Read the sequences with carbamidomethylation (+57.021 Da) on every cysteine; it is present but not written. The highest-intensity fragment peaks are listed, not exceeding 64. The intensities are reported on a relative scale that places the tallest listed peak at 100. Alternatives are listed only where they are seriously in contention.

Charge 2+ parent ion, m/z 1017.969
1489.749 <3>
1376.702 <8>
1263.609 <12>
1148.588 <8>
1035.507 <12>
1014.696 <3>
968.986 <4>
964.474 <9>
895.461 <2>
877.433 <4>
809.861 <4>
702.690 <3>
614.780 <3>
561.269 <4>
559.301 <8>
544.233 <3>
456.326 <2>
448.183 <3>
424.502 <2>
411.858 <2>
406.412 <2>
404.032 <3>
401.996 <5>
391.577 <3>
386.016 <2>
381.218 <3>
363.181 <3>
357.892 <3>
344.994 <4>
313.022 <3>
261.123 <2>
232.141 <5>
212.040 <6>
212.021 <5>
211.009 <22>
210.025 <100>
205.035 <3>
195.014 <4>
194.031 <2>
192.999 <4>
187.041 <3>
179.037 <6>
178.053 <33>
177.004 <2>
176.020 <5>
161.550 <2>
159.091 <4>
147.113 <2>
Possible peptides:
* S[Phospho]YTNLLDLASGNFPVMGR | medium, 75%
* SYT[Phospho]NLLDLASGNFPVMGR | very low, 25%
Localization is not certain.
Annotation (first sequence): 232.141 is y2 | 363.181 is y3 | 448.183 is b4-98 | 559.301 is y5 | 561.269 is b5-98 | 877.433 is y8 | 964.474 is y9 | 968.986 is parent-98(2+) | 1035.507 is y10 | 1148.588 is y11 | 1263.609 is y12 | 1376.702 is y13

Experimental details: Sampled organism(s): Nicotiana tabacum. Sample details: material: leaves; treatment: formaldehyde crosslinking; extract: anti-myc immunoprecipitation. Note that the instrument was Q Exactive.